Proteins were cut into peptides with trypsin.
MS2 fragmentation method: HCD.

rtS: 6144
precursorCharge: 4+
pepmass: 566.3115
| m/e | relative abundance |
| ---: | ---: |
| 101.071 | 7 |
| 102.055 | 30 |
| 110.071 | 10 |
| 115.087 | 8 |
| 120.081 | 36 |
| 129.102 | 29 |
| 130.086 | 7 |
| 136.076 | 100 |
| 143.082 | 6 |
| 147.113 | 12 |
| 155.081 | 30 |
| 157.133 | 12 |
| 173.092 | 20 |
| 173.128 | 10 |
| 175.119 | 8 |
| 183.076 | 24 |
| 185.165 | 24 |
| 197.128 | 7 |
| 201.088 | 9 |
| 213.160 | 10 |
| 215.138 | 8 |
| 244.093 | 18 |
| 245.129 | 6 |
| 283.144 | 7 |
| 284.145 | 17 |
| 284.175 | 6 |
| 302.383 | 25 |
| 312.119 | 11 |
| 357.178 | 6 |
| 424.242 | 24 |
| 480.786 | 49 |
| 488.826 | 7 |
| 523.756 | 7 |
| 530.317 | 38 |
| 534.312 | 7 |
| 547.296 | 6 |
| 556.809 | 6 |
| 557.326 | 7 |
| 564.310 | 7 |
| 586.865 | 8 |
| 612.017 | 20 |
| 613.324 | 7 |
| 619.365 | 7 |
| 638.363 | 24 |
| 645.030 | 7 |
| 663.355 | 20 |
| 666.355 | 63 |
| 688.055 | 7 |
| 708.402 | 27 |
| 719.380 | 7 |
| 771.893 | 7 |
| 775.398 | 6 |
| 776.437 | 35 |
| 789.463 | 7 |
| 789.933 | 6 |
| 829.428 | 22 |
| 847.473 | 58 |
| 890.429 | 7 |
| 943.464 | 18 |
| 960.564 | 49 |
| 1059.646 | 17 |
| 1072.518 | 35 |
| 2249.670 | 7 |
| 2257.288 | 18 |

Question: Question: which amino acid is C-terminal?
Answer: K, lysine.

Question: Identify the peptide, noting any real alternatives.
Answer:
#1 EAEVRVYGGEIVLALEHLHK [firm]

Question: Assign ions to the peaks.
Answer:
mz,ion
147.113,y1+
284.175,y2+
534.312,y4+
663.355,y5+
776.437,y6+
847.473,y7+
424.242,y7++
960.564,y8+
480.786,y8++
1059.646,y9+
530.317,y9++
586.865,y10++
708.402,y13++
789.933,y14++
612.017,y16+++
645.030,y17+++
688.055,y18+++
201.088,b2+
129.102,y1-H2O+
130.086,y1-NH3+
183.076,b2-H2O+
312.119,b3-H2O+
284.145,b5-H2O++
666.355,b6-H2O+
829.428,b7-H2O+
943.464,b9-H2O+
1072.518,b10-H2O+
102.055,a1+
173.092,a2+
185.165,IV-CO internal
213.160,IV internal
244.093,GGE internal
357.178,GGEI internal
110.071,imm H
136.076,imm Y

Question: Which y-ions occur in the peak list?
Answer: y1, y2, y4, y5, y6, y7, y8, y9, y10, y13, y14, y16, y17 and y18.

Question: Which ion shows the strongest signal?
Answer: Peak at m/z 136.076, assigned imm Y: the immonium ion of tyrosine.

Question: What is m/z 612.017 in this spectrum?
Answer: What appears at m/z 612.017 is y16+++, namely the last 16 residues (RVYGGEIVLALEHLHK), charge 3+.